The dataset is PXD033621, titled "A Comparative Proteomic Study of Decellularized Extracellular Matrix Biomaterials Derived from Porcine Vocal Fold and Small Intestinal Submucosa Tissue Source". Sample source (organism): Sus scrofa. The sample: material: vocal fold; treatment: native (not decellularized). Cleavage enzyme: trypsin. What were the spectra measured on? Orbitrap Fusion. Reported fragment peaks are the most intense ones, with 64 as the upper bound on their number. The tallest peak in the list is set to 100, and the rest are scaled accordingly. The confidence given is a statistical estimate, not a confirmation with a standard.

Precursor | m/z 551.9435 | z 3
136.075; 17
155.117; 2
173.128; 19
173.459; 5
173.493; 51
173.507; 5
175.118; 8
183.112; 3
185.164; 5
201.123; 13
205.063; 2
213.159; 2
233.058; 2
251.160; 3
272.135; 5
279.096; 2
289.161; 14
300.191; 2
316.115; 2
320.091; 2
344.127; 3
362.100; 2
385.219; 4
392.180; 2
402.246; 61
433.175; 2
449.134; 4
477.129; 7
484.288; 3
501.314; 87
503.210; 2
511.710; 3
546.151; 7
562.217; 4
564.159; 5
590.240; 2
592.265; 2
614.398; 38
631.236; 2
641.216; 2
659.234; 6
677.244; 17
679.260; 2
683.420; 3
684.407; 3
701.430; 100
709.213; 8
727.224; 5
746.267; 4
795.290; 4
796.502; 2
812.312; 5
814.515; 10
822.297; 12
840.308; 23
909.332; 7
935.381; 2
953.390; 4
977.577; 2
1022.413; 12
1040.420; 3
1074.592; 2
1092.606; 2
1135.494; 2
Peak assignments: 175.118 = y1 +R | 289.161 = y2 +N | 402.246 = y3 +L | 501.314 = y4 +V | 251.160 = y4 2+ | 614.398 = y5 +L | 701.430 = y6 +S | 814.515 = y7 +L | 977.577 = y8 +Y | 1092.606 = y9 +D | 201.123 = b2 +LS | 433.175 = b4 +C[Carboxymethyl]A | 562.217 = b5 +E | 677.244 = b6 +D | 840.308 = b7 +Y | 953.390 = b8 +L | 1040.420 = b9 +S | 272.135 = y2-NH3 | 385.219 = y3-NH3 | 484.288 = y4-NH3 | 683.420 = y6-H2O | 684.407 = y6-NH3 | 796.502 = y7-H2O | 1074.592 = y9-H2O | 183.112 = b2-H2O | 344.127 = b3-H2O | 659.234 = b6-H2O | 822.297 = b7-H2O | 935.381 = b8-H2O | 1022.413 = b9-H2O | 1135.494 = b10-H2O | 173.128 = a2 | 812.312 = a7 | 185.164 = int(LV-CO) | 205.063 = int(C[Carboxymethyl]A-CO) | 213.159 = int(LV) | 233.058 = int(C[Carboxymethyl]A) | 279.096 = int(DY) | 300.191 = int(SLV) | 316.115 = int(AED) | 320.091 = int(SC[Carboxymethyl]A) | 362.100 = int(C[Carboxymethyl]AE) | 392.180 = int(DYL) | 449.134 = int(SC[Carboxymethyl]AE) | 477.129 = int(C[Carboxymethyl]AED) | 136.075 = imm Y
Suggested sequence: LSC[Carboxymethyl]AEDYLSLVLNR (0.99)
Modifications: carboxymethylation on C3
Chemical formula: C71H116N18O25S
Monoisotopic mass: 1652.8080 Da
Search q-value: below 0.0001
Stretches of unproven order: L1-S2, C3-A4